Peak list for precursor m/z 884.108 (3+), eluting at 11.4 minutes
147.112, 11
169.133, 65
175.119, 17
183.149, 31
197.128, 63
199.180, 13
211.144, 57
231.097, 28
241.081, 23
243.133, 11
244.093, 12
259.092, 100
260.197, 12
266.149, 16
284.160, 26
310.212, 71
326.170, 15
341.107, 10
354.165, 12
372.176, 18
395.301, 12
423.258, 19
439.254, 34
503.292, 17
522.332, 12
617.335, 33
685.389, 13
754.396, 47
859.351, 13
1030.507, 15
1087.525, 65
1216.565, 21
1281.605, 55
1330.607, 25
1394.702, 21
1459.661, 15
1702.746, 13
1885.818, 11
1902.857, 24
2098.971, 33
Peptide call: LPVIEPVSINEENEGFEHNTQVR
P(correct): 99%
PTMs: none | Explained intensity: 80% | Bond coverage: 14 of 22 | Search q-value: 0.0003 | Residues whose order the peaks leave open: L1-P2, I4-E5, P6-V7, S8-I9, N10-E11, F16-E17, T20-V22
Peak assignments: int PV-CO at 169.13, y1 at 175.12, a2 at 183.15, int PV at 197.13, b2 at 211.14, int EE-CO at 231.10, int EE-H2O at 241.08, int IE at 243.13, int NE at 244.09, int EE at 259.09, int PVS-H2O at 266.15, int PVS at 284.16, b3 at 310.21, int EPV at 326.17, int PVIE at 439.25, y4 at 503.29, y5 at 617.34, y6 at 754.40, y8 at 1030.51, y9 at 1087.53, y10 at 1216.57, y11 at 1330.61, y12 at 1459.66, y14 at 1702.75, y16-NH3 at 1885.82, y16 at 1902.86, y18 at 2098.97

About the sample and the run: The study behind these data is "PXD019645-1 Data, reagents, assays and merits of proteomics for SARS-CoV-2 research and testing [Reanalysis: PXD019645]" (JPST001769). Digestion was done with trypsin. For these measurements the instrument was Orbitrap Fusion Lumos.